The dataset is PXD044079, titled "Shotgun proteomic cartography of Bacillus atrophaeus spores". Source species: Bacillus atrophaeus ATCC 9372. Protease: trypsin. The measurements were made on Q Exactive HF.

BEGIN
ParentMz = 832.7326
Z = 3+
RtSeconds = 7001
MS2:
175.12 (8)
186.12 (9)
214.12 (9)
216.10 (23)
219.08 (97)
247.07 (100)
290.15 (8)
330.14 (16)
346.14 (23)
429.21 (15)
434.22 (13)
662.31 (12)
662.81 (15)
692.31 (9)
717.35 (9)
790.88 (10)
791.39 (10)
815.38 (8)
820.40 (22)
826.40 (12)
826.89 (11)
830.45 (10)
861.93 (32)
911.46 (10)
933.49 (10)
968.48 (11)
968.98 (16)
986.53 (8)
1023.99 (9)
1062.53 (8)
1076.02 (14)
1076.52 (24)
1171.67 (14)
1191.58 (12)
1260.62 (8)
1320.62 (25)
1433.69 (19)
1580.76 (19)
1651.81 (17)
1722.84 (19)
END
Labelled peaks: internal NV-CO at 186.12, internal NV at 214.12, internal SQ at 216.10, a2 at 219.08, b2 at 247.07, internal AAF at 290.15, internal SQN at 330.14, b3 at 346.14, internal VSQN at 429.21, y4 at 434.22, y6 at 692.31, y12^2 at 717.35, y13^2 at 790.88, y13^2 isotope at 791.39, y7 at 820.40, y14^2 at 826.40, y15^2 at 861.93, y16^2 at 911.46, y8 at 933.49, y17^2 at 968.48, y17^2 isotope at 968.98, y18-NH3^2 at 1023.99, y9 at 1062.53, y19^2 at 1076.02, y19^2 isotope at 1076.52, y10 at 1191.58, y11 at 1320.62, y12 at 1433.69, y13 at 1580.76, y14 at 1651.81, y15 at 1722.84
Peptide candidates:
- DMVSQNVAAFIEEEIKEEKTDA - very high
Molecular formula: C106H170N26O41S; Calculated mass: 2495.1737 Da; Mass error: +0.9 ppm; Intensity explained: 87%; Bonds covered: 15 of 21; From protein: Phosphate acyltransferase (plsX, A0ABM5LW59); Position in protein: 311-332; Observed mass: 2495.176 Da